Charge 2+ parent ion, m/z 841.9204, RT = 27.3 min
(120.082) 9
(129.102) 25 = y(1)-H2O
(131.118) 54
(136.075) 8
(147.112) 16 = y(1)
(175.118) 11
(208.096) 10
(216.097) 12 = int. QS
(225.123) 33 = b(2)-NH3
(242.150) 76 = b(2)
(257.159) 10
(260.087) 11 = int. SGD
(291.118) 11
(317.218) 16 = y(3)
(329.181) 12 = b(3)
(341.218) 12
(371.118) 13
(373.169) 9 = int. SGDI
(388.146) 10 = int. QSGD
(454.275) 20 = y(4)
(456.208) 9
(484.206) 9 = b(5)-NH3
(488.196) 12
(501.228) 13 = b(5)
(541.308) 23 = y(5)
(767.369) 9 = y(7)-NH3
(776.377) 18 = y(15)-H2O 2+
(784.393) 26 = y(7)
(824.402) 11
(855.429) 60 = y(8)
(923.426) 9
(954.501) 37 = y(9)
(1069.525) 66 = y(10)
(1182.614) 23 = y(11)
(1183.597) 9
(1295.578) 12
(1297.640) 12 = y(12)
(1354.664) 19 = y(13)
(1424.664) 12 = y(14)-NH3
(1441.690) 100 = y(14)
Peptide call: IQSGDIDVANESHGIK (0.99)
Mass error: -0.5 ppm | Cleavages seen: 12 of 15 | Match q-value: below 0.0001 | Protein match: Uncharacterized protein (Rab2, B7G5M5) | Order not shown by the fragments: I1-Q2, N10-E11, G14-I15

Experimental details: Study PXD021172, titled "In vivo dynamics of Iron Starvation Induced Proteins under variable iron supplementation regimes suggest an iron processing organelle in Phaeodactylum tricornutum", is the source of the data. The sample was sourced from Phaeodactylum tricornutum. The sample: material: cells. Protease used: trypsin. The instrument in this experiment was Q Exactive Plus.